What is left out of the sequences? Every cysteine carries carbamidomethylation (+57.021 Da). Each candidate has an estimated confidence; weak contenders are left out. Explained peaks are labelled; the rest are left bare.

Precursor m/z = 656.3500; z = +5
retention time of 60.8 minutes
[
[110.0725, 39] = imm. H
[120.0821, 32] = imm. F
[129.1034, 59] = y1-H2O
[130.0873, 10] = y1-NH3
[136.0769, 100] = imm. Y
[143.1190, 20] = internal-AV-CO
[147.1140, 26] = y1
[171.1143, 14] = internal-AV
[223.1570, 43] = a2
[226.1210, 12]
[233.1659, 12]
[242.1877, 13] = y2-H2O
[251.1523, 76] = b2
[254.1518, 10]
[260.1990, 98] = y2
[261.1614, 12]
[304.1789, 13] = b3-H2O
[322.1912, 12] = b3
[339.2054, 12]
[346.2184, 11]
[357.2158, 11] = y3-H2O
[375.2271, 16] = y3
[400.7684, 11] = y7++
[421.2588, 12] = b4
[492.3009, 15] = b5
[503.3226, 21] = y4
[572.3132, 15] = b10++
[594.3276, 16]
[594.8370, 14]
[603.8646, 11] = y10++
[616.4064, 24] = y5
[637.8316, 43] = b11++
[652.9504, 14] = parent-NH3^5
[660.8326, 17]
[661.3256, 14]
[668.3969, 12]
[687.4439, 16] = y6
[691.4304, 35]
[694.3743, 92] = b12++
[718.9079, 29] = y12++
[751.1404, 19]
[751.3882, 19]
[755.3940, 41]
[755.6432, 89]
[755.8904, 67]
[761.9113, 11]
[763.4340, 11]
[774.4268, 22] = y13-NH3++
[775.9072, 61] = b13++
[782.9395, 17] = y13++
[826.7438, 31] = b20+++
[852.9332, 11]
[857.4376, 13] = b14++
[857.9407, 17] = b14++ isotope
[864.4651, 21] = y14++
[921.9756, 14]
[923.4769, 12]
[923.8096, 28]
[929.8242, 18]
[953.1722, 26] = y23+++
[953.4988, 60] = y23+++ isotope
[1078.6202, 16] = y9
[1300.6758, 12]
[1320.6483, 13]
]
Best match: HLAVAYFQRGMLYYQTEKYDLAIKDLK - very high, 99%
PTMs: none
Molecular formula: C153H233N37O41S
Calculated mass: 3276.7005 Da
Matched intensity: 68%
Protein match: Neutrophil cytosol factor 2 (NCF2, P19878)
Protein positions: 69-95
Organism: Homo sapiens
Measured neutral mass: 3276.714 Da

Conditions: Taxonomy: Homo sapiens. Proteins were cut into peptides with trypsin. Fragmentation mode: HCD.